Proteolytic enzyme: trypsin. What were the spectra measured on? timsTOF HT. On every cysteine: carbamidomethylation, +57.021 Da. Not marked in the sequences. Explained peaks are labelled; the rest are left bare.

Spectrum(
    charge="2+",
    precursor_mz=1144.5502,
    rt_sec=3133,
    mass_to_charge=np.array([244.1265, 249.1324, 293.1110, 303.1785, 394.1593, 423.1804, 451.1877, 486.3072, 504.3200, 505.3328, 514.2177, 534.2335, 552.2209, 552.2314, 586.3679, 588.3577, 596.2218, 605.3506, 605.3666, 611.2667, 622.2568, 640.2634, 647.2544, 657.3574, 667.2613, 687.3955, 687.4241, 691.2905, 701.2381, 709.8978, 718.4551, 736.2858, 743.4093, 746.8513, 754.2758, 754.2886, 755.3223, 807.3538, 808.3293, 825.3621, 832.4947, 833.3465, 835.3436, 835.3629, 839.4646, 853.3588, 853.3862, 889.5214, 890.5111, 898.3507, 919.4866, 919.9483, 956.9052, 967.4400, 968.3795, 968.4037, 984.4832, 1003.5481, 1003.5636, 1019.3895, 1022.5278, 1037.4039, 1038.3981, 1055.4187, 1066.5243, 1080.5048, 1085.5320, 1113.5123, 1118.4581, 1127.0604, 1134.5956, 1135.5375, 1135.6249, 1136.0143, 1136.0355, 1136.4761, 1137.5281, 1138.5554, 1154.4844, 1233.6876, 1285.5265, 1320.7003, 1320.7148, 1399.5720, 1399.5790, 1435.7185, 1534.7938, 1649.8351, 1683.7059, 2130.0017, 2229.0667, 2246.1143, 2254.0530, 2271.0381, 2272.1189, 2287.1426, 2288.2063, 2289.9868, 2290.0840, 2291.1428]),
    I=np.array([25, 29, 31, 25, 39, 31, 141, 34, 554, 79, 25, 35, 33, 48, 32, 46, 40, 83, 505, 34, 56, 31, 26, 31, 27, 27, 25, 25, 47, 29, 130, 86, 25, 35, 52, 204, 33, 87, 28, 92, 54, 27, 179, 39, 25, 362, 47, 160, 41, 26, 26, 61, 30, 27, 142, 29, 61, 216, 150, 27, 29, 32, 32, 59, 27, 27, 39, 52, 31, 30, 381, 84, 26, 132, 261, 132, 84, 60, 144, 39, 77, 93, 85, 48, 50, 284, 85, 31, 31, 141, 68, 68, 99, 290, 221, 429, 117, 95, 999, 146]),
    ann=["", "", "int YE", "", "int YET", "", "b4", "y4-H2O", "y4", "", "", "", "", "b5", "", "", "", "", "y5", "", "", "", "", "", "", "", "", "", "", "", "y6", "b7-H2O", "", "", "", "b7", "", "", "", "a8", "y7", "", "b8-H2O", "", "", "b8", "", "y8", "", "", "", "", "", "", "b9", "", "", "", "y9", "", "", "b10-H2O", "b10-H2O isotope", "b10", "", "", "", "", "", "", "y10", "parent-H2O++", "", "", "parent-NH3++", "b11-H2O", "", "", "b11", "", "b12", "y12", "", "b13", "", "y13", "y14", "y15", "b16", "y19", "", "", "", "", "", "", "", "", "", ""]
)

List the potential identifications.
SAYETSDVDSVMNGNITPFLK, probability 0.99